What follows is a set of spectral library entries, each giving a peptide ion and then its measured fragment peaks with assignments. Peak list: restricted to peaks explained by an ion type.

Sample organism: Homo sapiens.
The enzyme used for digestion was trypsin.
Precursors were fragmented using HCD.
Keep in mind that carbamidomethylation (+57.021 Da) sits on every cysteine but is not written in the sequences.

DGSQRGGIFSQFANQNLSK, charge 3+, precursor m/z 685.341
147.113|224 y1+
216.098|100 internal-SQ
234.145|156 y2+
235.108|383 internal-FS
503.247|165 b10++
589.331|158 y5+
658.293|271 b7+
703.377|545 y6+
757.389|242 y7-NH3+
771.373|999 b8+
774.409|971 y7+
918.442|602 b9+
921.480|894 y8+
987.470|158 b10-H2O+
1005.487|192 b10+
1032.511|148 y9-NH3+
1119.548|165 y10-NH3+
1133.537|464 b11+
1136.573|186 y10+
Match confidence: almost certain, 99%